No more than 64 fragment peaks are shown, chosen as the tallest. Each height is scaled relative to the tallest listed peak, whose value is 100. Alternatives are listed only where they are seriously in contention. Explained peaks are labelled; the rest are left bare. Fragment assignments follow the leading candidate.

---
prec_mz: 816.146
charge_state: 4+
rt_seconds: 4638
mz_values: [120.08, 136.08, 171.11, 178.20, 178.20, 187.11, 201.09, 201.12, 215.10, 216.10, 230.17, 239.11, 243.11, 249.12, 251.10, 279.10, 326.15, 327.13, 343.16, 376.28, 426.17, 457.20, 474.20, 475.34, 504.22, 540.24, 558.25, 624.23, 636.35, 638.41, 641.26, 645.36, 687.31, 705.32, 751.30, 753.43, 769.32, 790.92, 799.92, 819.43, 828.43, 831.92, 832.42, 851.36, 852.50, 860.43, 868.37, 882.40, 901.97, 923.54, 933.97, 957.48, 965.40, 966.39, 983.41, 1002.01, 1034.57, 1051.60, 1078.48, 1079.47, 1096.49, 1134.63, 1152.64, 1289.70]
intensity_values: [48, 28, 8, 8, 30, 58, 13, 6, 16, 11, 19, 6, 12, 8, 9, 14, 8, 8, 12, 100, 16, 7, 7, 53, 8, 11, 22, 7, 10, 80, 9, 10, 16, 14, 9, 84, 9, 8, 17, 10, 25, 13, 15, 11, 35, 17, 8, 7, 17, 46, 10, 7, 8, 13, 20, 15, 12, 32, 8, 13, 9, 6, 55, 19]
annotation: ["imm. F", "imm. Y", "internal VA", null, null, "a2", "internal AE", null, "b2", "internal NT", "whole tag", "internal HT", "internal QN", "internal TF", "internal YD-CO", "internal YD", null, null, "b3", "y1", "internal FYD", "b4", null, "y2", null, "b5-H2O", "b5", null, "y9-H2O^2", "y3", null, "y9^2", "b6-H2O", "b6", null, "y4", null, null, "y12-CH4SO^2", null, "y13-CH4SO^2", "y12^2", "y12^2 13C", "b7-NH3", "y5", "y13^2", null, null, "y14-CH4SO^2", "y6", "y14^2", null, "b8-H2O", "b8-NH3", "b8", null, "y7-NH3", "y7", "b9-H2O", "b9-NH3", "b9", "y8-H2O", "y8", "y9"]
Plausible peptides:
- DVQNTFYDIVAEFGPM(ox)EHTQAVDYVK(tmt) | 0.95
Mods: oxidation on M16 and a TMT 6/10/11-plex tag on K26
Calculated mass: 3260.5539 Da
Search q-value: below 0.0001
Protein match: NADPH--cytochrome P450 reductase (Por, P37040)
Location: 639-664
Protein's organism: Mus musculus
Precursor neutral mass: 3260.555 Da
Residues the ladder does not order: D1-V2, Y7-D8, V10-E12, P15-E17

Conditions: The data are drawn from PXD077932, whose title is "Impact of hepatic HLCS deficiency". Material from Mus musculus was analysed. The sample: run type: fraction series; material: liver; genotype: Hlcs floxed; time: 24 h fasted; tmt mix: eGFP-injected control and iCre-injected Hlcs liver knockout; fraction: 13. The digestion used trypsin. Setup: Orbitrap Fusion Lumos, HCD.